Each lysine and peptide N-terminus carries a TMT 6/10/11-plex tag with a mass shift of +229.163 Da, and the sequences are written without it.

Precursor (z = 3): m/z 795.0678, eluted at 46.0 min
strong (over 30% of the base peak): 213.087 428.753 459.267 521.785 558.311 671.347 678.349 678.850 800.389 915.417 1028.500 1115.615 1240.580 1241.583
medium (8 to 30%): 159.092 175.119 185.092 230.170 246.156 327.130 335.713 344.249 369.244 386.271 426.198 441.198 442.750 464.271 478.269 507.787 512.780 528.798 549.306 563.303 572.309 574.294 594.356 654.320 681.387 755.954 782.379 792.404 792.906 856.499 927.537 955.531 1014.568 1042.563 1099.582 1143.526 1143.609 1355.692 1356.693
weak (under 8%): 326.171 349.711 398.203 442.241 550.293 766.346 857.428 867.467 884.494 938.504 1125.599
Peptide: RPQSWASTPDIDEPDNVAR
Posterior probability: 99%
Competing matches: n/a
Error: +2.0 ppm | Bonds covered: 15 of 18 | Protein: Uncharacterized protein, isoform D (Dmel\CG18304, M9PCE3) | Residues: 95-113 | Residues whose order the peaks leave open: P2-S4, N16-V17
Marked peaks: y6 671.347, y4 459.267, y7 800.389, internal-PD 213.087, b10^2+ M+1 678.850, y8 915.417, y11 M+1 1241.583, y11 1240.580, b10^2+ 678.349, y9 1028.500, b7^2+ 521.785, a8 1115.615, y1 175.119, b6^2+ 478.269, b12^2+ M+1 792.906, y10 1143.526, Imm-W 159.092, internal-PDID 441.198, b4-NH3 681.387, b1 386.271, b5^2+ 442.750, internal-PDN 327.130, b8^2+ 572.309, y7-H2O 782.379, b7-H2O^2+ 512.780, b12^2+ 792.404, whole tag 230.170, a7 1014.568, internal-PD-CO 185.092, b6 955.531, a6 927.537, b8-H2O^2+ 563.303, b8 1143.609, b7 1042.563, b10 M+1 1356.693, a5 856.499, b3-NH3 594.356, y5 574.294, y2 246.156, b10 1355.692, y6-NH3 654.320, internal-PDNV 426.198, b5 884.494, b5-NH3 867.467, b4^2+ 349.711, y4-NH3 442.241, internal-PDI 326.171, b6-NH3 938.504, b8-H2O 1125.599

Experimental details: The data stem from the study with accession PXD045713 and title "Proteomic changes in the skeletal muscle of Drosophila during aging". Organism of origin: Drosophila melanogaster. Sample details: run type: fraction series; strain: w1118; material: thorax (skeletal muscle), male; mixed conditions: age 1 week and 8 weeks; fraction: 8. The proteins had been digested by trypsin. Peptides were fragmented with HCD and the spectra were recorded on Orbitrap Fusion.